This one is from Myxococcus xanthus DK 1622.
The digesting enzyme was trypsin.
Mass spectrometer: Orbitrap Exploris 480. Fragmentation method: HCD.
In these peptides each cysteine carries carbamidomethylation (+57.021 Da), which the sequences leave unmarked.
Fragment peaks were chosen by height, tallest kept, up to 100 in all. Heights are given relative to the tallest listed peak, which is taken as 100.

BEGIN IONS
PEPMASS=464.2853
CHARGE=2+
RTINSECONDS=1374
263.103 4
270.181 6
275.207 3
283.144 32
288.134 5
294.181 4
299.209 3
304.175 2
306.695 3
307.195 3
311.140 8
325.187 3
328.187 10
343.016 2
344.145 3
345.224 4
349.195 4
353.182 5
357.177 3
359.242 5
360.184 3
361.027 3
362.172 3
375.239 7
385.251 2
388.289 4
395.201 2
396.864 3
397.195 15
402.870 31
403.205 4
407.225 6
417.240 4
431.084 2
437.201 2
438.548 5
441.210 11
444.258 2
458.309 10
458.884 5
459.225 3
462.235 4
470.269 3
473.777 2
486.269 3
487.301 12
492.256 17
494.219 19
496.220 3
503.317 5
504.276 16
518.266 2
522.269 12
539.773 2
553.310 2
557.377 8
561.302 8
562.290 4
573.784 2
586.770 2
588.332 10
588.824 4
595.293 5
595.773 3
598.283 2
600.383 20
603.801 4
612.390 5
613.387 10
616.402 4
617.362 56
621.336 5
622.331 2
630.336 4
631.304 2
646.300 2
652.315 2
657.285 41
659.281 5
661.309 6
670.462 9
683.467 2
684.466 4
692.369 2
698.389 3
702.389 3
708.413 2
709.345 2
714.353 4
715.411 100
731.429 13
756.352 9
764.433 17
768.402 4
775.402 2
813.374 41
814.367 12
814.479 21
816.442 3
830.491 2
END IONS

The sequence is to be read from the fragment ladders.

The precursor's neutral mass is 926.556 Da, given m/z 464.2853 and charge 2+.

Reading from the C-terminal end, the y series starts at water plus a proton (19.018):
y(n) 359.242: +340.224 = unidentified residues
y(n) 487.301: +128.059 = Q
y(n) 600.383: +113.082 = L/I
y(n) 715.411: +115.028 = D
y(n) 814.479: +99.068 = V
From the last y ion to the intact peptide (MH+): 113.08 = L/I

Together the steps give LVDLQ[340.224 Da], with each open stretch written as its mass. Leu and Ile weigh the same, so both are written L.

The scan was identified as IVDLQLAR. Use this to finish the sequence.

- LAR: calculated 340.222, observed 340.224
Calculated mass 926.555 Da; observed 926.556 Da.

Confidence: 0.95
Fragment annotation: 715.411 -> y6, 814.479 -> y7, 600.383 -> y5, 487.301 -> y4, 328.187 -> b3, 359.242 -> y3, 698.389 -> y6-NH3, 357.177 -> DLQ internal, 470.269 -> y4-NH3
Probably mixed in: AKFDVVDLDLKK, 3+, precursor 464.27. Ions: 275.207 -> y2, 388.289 -> y3, 462.235 -> b4, 503.317 -> y4, 561.302 -> b5, 616.402 -> y5, 731.429 -> y6, 775.402 -> b7